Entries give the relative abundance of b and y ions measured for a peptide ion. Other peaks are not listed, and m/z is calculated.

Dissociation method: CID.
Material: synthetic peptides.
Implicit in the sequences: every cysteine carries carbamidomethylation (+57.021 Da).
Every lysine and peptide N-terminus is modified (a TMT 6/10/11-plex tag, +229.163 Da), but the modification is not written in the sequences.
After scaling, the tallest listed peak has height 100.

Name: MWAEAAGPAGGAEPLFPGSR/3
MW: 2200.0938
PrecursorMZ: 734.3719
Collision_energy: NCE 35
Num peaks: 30
361.211 3 b1
387.219 13 y7 2+
416.225 100 y4
451.740 2 y8 2+
487.259 2 y9 2+
515.769 1 y10 2+
544.280 5 y11 2+
547.290 6 b2
563.294 20 y5
618.327 5 b3
628.325 31 y13 2+
656.836 21 y14 2+
676.378 3 y6
692.354 11 y15 2+
747.370 11 b4
773.430 97 y7
818.407 18 b5
889.444 39 b6
902.473 29 y8
946.465 33 b7
973.510 9 y9
1030.532 17 y10
1087.553 12 y11
1114.555 14 b9
1171.577 4 b10
1228.598 3 b11
1255.643 2 y13
1299.635 6 b12
1312.664 4 y14
1428.678 23 b13

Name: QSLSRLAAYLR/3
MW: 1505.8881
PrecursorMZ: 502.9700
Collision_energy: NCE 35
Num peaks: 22
175.119 20 y1
288.203 4 y2
358.229 8 b1
401.243 35 b5 2+
431.767 3 y7 2+
445.261 15 b2
451.266 13 y3
457.785 7 b6 2+
475.283 9 y8 2+
493.303 23 b7 2+
522.303 27 y4
528.822 30 b8 2+
531.825 5 y9 2+
558.345 22 b3
575.341 23 y10 2+
593.341 38 y5
610.353 100 b9 2+
645.377 11 b4
666.896 98 b10 2+
706.425 38 y6
1056.636 2 b8
1219.700 3 b9

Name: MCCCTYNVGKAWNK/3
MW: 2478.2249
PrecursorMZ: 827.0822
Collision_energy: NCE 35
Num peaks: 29
361.211 4 b1
376.276 12 y1
490.319 10 y2
521.241 5 b2
581.361 14 y6 2+
630.895 7 y7 2+
676.398 15 y3
681.272 4 b3
687.917 8 y8 2+
747.435 24 y4
769.448 9 y9 2+
819.972 2 y10 2+
841.303 3 b4
866.906 34 b10 2+
899.987 6 y11 2+
902.424 25 b11 2+
942.350 5 b5
980.003 6 y12 2+
995.464 11 b12 2+
1052.485 19 b13 2+
1060.018 12 y13 2+
1104.693 4 y5
1105.414 7 b6
1161.714 100 y6
1219.457 10 b7
1260.783 2 y7
1318.525 7 b8
1374.826 2 y8
1375.547 4 b9